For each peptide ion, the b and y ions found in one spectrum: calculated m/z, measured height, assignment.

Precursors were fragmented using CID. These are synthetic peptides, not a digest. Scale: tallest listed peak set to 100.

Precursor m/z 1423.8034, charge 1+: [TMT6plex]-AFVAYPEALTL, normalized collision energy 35
- 448.276:11.0 b2
- 546.313:2.0 y5
- 547.344:23.0 b3
- 618.381:50.0 b4
- 643.366:5.0 y6
- 781.445:100.0 b5
- 806.429:4.0 y7
- 878.497:2.0 b6
- 1007.540:19.0 b7
- 1078.577:39.0 b8
- 1123.603:1.0 y10
- 1191.661:61.0 b9
- 1292.709:37.0 b10

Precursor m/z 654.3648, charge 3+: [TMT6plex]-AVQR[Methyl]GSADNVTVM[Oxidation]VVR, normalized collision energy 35
- 274.187:2.0 y2
- 301.207:3.0 b1
- 349.729:6.0 b4++
- 360.707:1.0 y6++
- 373.256:2.0 y3
- 378.240:2.0 b5++
- 400.276:6.0 b2
- 410.241:2.0 y7++
- 421.756:4.0 b6++
- 457.274:7.0 b7++
- 467.263:5.0 y8++
- 514.788:100.0 b8++
- 520.291:3.0 y4
- 524.776:5.0 y9++
- 528.334:12.0 b3
- 560.295:3.0 y10++
- 571.809:11.0 b9++
- 603.811:5.0 y11++
- 619.360:24.0 y5
- 621.344:44.0 b10++
- 632.322:38.0 y12++
- 671.867:15.0 b11++
- 698.451:2.0 b4
- 717.380:3.0 y13++
- 720.407:12.0 y6
- 721.402:14.0 b12++
- 755.473:5.0 b5
- 781.409:2.0 y14++
- 794.919:21.0 b13++
- 819.476:6.0 y7
- 830.944:6.0 y15++
- 842.505:3.0 b6
- 844.454:14.0 b14++
- 893.988:11.0 b15++
- 913.542:1.0 b7
- 933.519:26.0 y8
- 1028.569:1.0 b8
- 1048.546:2.0 y9
- 1119.583:2.0 y10
- 1142.612:2.0 b9
- 1241.680:1.0 b10

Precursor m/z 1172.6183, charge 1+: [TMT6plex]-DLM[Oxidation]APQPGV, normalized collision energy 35
- 345.197:5.0 b1
- 458.281:12.0 b2
- 497.272:6.0 y5
- 568.309:4.0 y6
- 605.317:25.0 b3
- 676.354:56.0 b4
- 715.344:2.0 y7
- 773.406:3.0 b5
- 828.428:4.0 y8
- 901.465:100.0 b6
- 998.518:3.0 b7
- 1055.539:12.0 b8

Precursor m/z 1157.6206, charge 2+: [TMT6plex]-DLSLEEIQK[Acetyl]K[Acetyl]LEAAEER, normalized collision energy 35
- 345.197:31.0 b1
- 433.204:11.0 y3
- 458.281:22.0 b2
- 494.259:1.0 y8++
- 504.241:14.0 y4
- 545.313:47.0 b3
- 575.278:62.0 y5
- 643.341:4.0 y10++
- 658.397:28.0 b4
- 664.369:3.0 b9++
- 699.883:3.0 y11++
- 704.321:20.0 y6
- 749.422:7.0 b10++
- 764.404:4.0 y12++
- 787.440:76.0 b5
- 817.405:43.0 y7
- 828.926:5.0 y13++
- 870.485:5.0 b12++
- 885.468:4.0 y14++
- 906.004:5.0 b13++
- 916.482:100.0 b6
- 928.984:4.0 y15++
- 941.522:6.0 b14++
- 985.526:6.0 y16++
- 987.511:50.0 y8
- 1006.043:5.0 b15++
- 1029.567:62.0 b7
- 1070.565:5.0 b16++
- 1285.675:38.0 y10
- 1327.731:26.0 b9
- 1398.759:34.0 y11
- 1497.836:27.0 b10
- 1527.801:22.0 y12
- 1610.920:13.0 b11
- 1656.844:15.0 y13
- 1739.963:9.0 b12
- 1769.928:4.0 y14
- 1811.000:6.0 b13
- 1856.960:6.0 y15
- 1882.037:2.0 b14
- 1970.044:6.0 y16